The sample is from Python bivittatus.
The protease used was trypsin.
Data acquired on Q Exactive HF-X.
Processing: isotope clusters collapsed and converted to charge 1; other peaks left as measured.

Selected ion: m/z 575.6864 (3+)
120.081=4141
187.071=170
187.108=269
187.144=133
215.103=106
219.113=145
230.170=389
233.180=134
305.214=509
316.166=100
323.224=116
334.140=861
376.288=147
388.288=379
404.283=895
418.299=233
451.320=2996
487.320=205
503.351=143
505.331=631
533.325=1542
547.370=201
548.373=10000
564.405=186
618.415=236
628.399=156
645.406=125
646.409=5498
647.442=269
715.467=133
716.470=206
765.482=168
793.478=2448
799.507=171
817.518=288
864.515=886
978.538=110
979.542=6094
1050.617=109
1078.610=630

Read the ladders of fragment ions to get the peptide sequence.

Precursor neutral mass is 1724.037 Da (m/z 575.6864, charge state 3+).

y series read C-terminus first; origin at water plus a proton (19.018):
y1 451.320: +432.302 = K(+304.21)
y2 548.373: +97.053 = P
y3 647.442: +99.069 = V
From the final y ion to the whole peptide (MH+): 1077.60 = residues left unassigned

b series read N-terminus first; origin at a proton (1.007):
b1 404.283: +403.276 = V with the terminal +304.21
b2 533.325: +129.042 = E
b3 646.409: +113.084 = L/I
b4 793.478: +147.069 = F
b5 864.515: +71.037 = A
b6 979.542: +115.027 = D
b7 1078.610: +99.068 = V
What is left from the last b ion to MH+ less water: 628.42 = residues left unassigned

The peptide matched here is [TMTpro]-VELFADVVPK[TMTpro]; its mass is calculated as 1724.037 Da. The steps do not tell L from I, so the letters chosen there are not shown by the ladders.

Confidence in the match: confident
Assigned peaks:
y(2) 548.373
b(6) 979.542
b(3) 646.409
Imm-F 120.081
y(1) 451.320
b(4) 793.478
b(2) 533.325
b(1) 404.283
b(5) 864.515
internal FAD 334.140
a(2) 505.331
b(7) 1078.610
tag ion 305.214
internal DV-CO 187.108
y(3) 647.442
a(3) 618.415
internal AD 187.071
a(4) 765.482
b(3)-H2O 628.399
a(1) 376.288
internal FA 219.113
a(7) 1050.617
internal DV 215.103